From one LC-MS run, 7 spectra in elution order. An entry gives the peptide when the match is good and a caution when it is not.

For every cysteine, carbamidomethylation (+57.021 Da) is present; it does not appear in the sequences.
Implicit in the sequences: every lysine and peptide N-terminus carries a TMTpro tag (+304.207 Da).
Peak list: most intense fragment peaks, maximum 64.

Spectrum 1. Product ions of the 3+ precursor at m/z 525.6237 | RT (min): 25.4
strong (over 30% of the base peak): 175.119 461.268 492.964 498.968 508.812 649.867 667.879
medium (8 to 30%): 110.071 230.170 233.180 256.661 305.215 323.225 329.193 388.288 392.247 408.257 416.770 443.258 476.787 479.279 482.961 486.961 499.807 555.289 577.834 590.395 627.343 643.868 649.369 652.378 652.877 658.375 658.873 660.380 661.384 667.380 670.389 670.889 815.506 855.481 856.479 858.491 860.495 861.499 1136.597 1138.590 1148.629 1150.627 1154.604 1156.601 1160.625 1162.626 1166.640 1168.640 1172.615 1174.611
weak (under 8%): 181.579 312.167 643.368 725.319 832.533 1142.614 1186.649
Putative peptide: SS(ph)PSPQKR
ID confidence: favoured
Next best: SSPS(ph)PQKR - outside chance
Localization is not certain.
Fragment assignments, taking the likeliest candidate:
- y_1, 175.119
- intact tag, 305.215
- b_1, 392.247
- y_4-NH3^2, 408.257
- y_4^2, 416.770
- b_2-H3PO4, 461.268
- precursor-H3PO4^3, 492.964
- y_6-H2O^2, 499.807
- y_6^2, 508.812
- y_2-NH3, 590.395
- b_4-H2O, 725.319
- y_4-NH3, 815.506
- y_4, 832.533

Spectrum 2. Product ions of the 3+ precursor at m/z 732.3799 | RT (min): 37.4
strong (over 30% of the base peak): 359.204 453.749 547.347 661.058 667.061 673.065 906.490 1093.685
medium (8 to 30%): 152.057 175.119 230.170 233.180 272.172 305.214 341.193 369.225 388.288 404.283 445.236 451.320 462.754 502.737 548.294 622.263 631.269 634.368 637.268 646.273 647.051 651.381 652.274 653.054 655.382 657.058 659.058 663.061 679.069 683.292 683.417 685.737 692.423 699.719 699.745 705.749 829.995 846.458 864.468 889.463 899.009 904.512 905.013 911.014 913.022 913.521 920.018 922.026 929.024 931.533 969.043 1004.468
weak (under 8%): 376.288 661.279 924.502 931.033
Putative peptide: VKSST(ph)PPRQS(ph)PSR
ID confidence: probable
Modified residues: phosphorylation on T5 and phosphorylation on S10 | Error: +1.0 ppm | Bonds covered: 4 of 12 | Stretches of unproven order: K2-T5, P6-S10, P11-S12
Fragment assignments:
- y_1, 175.119
- intact tag, 305.214
- y_3-H2O, 341.193
- y_3, 359.204
- a_1, 376.288
- b_1, 404.283
- y_8-H3PO4^2, 453.749
- y_8^2, 502.737
- b_5-H3PO4^2, 547.347
- PPRQS(ph) internal, 646.273
- precursor-H3PO4^3, 699.719
- y_8-H3PO4, 906.490
- y_8, 1004.468
- b_5-H3PO4, 1093.685

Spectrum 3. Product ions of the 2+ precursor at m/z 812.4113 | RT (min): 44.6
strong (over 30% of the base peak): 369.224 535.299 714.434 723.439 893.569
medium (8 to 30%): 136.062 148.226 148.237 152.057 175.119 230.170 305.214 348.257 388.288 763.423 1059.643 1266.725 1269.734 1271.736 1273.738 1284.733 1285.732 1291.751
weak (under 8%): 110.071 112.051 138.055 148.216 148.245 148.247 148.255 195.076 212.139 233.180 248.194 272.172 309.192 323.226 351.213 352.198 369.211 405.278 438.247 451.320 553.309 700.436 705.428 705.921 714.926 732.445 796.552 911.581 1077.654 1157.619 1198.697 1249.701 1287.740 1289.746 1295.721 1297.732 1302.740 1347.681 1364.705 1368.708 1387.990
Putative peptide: SKS(ph)PS(ph)PPR
ID confidence: probable
Next best: S(ph)KSPS(ph)PPR - outside chance
Localization is not certain.
Modified residues: phosphorylation on S3 and phosphorylation on S5 | Error: +0.0 ppm | Bonds covered: 3 of 7 | Stretches of unproven order: S1-S5
Fragment assignments, taking the likeliest candidate:
- y_1, 175.119
- y_2, 272.172
- intact tag, 305.214
- y_3-H2O, 351.213
- y_3-NH3, 352.198
- y_3, 369.224
- y_4-H3PO4, 438.247
- y_5-H3PO4, 535.299
- precursor-H3PO4^2, 763.423
- a_2, 796.552
- b_3-H3PO4, 893.569
- b_5-H3PO4, 1157.619

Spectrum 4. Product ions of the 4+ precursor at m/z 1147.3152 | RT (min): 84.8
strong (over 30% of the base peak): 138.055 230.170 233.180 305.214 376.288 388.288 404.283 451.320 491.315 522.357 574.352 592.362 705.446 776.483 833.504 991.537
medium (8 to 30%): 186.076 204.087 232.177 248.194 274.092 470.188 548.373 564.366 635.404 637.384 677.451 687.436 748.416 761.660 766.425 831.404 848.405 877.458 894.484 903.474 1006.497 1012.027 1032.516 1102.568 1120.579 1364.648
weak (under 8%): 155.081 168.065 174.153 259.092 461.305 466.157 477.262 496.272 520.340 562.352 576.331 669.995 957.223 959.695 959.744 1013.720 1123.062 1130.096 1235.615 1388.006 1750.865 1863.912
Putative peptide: VSTLAGPS(ph)SDDENEEESKPEKEDEPQEDAK
ID confidence: uncertain
Next best: VSTLAGPSS(ph)DDENEEESKPEKEDEPQEDAK - outside chance; VSTLAGPSSDDENEEES(ph)KPEKEDEPQEDAK - outside chance
Localization is not certain.
Fragment assignments, taking the likeliest candidate:
- GP internal, 155.081
- EE internal, 259.092
- intact tag, 305.214
- a_1, 376.288
- b_1, 404.283
- y_1, 451.320
- DEPQ internal, 470.188
- b_2, 491.315
- y_6^2, 496.272
- SK internal, 520.340
- y_2, 522.357
- EK internal, 562.352
- a_3, 564.366
- b_3-H2O, 574.352
- b_3, 592.362
- y_3, 637.384
- a_4, 677.451
- b_4-H2O, 687.436
- b_4, 705.446
- y_4-H2O, 748.416
- y_4, 766.425
- b_5, 776.483
- b_6, 833.504
- y_5-NH3, 877.458
- y_5, 894.484
- PEKED internal, 903.474
- y_6, 991.537
- y_12^2, 1012.027
- PEKEDE internal, 1032.516
- y_7-H2O, 1102.568
- y_7, 1120.579
- y_8, 1235.615
- y_9, 1364.648

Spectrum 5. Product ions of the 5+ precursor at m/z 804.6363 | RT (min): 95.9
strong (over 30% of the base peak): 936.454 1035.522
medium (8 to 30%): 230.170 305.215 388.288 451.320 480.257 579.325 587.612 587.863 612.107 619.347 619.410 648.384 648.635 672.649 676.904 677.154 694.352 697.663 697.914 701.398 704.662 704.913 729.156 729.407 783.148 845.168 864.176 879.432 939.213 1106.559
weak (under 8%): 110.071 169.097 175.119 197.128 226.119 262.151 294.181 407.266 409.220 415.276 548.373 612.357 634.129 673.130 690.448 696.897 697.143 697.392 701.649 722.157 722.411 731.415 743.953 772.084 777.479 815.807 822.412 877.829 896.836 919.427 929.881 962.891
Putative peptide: LRPAKS(ph)QDKSLLDGEGPQAVGGQDVAFSR
ID confidence: probable
Next best: LRPAKSQDKS(ph)LLDGEGPQAVGGQDVAFSR - outside chance
Localization is not certain.
Modified residues: phosphorylation on S6 | Error: -0.2 ppm | Bonds covered: 14 of 28 | Stretches of unproven order: L1-D13, G14-E15, P17-Q18
Fragment assignments, taking the likeliest candidate:
- PA internal, 169.097
- y_1, 175.119
- PQ internal, 226.119
- y_2, 262.151
- intact tag, 305.215
- y_3, 409.220
- y_4, 480.257
- y_5, 579.325
- y_6, 694.352
- b_8-H3PO4^2, 743.953
- b_13^3, 815.807
- y_7, 822.412
- b_15^3, 877.829
- y_8, 879.432
- b_16^3, 896.836
- y_9-NH3, 919.427
- y_9, 936.454
- y_10, 1035.522
- y_11, 1106.559

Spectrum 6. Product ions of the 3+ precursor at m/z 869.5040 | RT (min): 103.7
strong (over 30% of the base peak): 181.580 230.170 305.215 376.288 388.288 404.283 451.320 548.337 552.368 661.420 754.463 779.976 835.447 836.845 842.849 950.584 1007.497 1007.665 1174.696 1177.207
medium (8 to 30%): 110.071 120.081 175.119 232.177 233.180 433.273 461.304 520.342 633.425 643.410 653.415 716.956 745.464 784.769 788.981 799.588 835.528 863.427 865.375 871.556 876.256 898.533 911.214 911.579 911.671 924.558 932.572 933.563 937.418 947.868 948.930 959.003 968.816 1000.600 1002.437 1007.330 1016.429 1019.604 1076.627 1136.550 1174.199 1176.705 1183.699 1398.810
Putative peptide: VGSLPLEKGS(ph)PVTTTK
ID confidence: secure
Modified residues: phosphorylation on S10 | Error: -0.5 ppm | Bonds covered: 13 of 15 | Stretches of unproven order: P5-L6, P11-V12
Fragment assignments:
- intact tag, 305.215
- a_1, 376.288
- b_1, 404.283
- y_1, 451.320
- b_2, 461.304
- a_3, 520.342
- b_3, 548.337
- y_2, 552.368
- a_4, 633.425
- b_4-H2O, 643.410
- y_3, 653.415
- b_4, 661.420
- b_8^2, 716.956
- b_9^2, 745.464
- y_4, 754.463
- b_10-H3PO4^2, 779.976
- y_5-H2O, 835.528
- precursor-H3PO4^3, 836.845
- b_6, 871.556
- y_12-H3PO4^2, 924.558
- y_6-H2O, 932.572
- y_6-NH3, 933.563
- y_6, 950.584
- b_7, 1000.600
- y_7-H3PO4, 1019.604
- y_8-H3PO4, 1076.627

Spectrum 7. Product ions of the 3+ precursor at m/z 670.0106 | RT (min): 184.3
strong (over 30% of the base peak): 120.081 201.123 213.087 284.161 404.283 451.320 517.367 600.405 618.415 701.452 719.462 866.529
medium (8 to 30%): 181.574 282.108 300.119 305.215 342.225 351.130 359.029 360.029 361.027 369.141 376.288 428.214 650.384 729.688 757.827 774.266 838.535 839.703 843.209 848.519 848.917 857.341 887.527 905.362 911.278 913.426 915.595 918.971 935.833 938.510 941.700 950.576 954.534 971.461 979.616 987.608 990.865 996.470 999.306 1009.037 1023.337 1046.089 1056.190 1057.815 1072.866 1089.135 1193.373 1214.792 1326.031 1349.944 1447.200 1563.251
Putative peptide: VLTTFLPDSSVSGTS(ph)L
ID confidence: uncertain
Next best: VLTTFLPDSSVS(ph)GTSL - outside chance; VLTTFLPDSS(ph)VSGTSL - outside chance; VLTTFLPDS(ph)SVSGTSL - outside chance
Localization is not certain.
Fragment assignments, taking the likeliest candidate:
- imm F, 120.081
- y_2-H3PO4, 201.123
- PDS-H2O internal, 282.108
- PDS internal, 300.119
- intact tag, 305.215
- a_1, 376.288
- b_1, 404.283
- b_2, 517.367
- b_3-H2O, 600.405
- b_3, 618.415
- b_4-H2O, 701.452
- b_4, 719.462
- a_5, 838.535
- b_5-H2O, 848.519
- b_5, 866.529
- b_6, 979.616

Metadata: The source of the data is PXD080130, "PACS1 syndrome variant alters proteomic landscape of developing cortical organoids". The sample was sourced from Homo sapiens. Recorded for this sample: material: cortical organoids. The digesting enzyme was trypsin. Fragmentation by HCD; spectra measured on Orbitrap Fusion Lumos.